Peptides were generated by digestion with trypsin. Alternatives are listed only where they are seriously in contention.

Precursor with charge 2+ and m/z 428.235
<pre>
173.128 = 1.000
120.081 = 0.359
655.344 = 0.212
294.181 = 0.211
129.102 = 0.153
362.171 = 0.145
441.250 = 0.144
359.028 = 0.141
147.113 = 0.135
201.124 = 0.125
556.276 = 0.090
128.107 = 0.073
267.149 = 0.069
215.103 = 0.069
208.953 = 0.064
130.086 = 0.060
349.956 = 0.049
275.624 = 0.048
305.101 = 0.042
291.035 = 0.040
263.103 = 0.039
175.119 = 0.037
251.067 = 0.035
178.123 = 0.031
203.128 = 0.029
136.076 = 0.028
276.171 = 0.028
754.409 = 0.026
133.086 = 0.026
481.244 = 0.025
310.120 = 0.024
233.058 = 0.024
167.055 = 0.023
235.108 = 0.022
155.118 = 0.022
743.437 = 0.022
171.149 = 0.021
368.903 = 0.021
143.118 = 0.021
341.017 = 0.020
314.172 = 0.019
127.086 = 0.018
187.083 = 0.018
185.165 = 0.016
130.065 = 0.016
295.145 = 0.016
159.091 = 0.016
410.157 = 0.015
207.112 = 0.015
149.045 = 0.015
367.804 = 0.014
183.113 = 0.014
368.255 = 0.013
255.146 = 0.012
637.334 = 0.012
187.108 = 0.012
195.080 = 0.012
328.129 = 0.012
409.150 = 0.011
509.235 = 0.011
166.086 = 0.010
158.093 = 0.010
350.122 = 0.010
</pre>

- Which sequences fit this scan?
  TVVDFFK
Estimated confidence: 0.99
Also possible: none

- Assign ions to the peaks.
  120.081 immonium F
129.102 y1-H2O
130.086 y1-NH3
147.113 y1
173.128 a2
183.113 b2-H2O
187.108 VD-CO internal
201.124 b2
215.103 VD internal
235.108 DF-CO internal
263.103 DF internal
267.149 FF-CO internal
276.171 y2-H2O
294.181 y2
295.145 FF internal
314.172 VVD internal
362.171 VDF internal
441.250 y3
556.276 y4
637.334 y5-H2O
655.344 y5
754.409 y6

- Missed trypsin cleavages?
  None.

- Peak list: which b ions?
  b2.

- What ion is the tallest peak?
  m/z 173.128 is a2: the first 2 residues (TV), charge 1+, minus CO.

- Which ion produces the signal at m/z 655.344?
  What appears at m/z 655.344 is y5, namely the last 5 residues (VDFFK), charge 1+.